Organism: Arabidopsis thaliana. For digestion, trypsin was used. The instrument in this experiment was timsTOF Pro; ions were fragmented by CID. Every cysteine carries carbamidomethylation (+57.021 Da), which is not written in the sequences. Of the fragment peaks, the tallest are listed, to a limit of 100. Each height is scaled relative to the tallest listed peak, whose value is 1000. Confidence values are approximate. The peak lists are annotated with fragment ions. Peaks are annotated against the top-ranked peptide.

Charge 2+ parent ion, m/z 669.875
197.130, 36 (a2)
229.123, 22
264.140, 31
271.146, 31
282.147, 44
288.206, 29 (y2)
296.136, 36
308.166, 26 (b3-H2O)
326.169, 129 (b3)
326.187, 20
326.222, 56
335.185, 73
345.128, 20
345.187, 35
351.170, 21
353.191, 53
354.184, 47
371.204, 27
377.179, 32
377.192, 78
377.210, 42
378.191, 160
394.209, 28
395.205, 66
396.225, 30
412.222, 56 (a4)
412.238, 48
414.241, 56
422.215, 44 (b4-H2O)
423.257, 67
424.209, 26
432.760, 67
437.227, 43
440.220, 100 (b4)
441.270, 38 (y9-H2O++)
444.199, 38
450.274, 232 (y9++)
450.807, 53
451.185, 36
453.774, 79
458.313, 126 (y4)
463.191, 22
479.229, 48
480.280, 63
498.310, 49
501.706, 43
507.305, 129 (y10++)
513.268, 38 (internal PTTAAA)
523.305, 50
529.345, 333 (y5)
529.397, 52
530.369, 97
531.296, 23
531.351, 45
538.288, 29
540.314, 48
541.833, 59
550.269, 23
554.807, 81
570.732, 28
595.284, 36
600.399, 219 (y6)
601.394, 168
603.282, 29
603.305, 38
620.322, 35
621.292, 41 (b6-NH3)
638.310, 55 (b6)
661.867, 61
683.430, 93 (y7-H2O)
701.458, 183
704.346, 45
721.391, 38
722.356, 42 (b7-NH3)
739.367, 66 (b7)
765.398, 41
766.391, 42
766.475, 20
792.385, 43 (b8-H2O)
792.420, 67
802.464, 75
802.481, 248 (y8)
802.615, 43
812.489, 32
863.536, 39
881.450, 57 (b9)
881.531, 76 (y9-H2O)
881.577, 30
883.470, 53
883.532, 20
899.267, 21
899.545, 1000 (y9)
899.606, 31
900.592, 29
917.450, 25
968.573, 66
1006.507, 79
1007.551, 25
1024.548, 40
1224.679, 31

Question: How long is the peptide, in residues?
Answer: The peptide has 13 residues.

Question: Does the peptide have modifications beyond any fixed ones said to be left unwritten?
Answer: Yes, the following: cyclisation to pyroglutamate on the N-terminus.

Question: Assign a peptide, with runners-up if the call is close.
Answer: (-17.03)-QITNPTTAAAVIR
Estimated confidence: 99%

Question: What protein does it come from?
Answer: Peroxidase 31 (PER31, Q9LHA7), residues 45 to 57; the same sequence is also encoded elsewhere (other genes: 1).

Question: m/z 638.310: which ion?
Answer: Peak at m/z 638.310, assigned b6: the first 6 residues (QITNPT), charge 1+.

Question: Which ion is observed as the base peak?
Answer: m/z 899.545 = y9; the last 9 residues (PTTAAAVIR), charge 1+.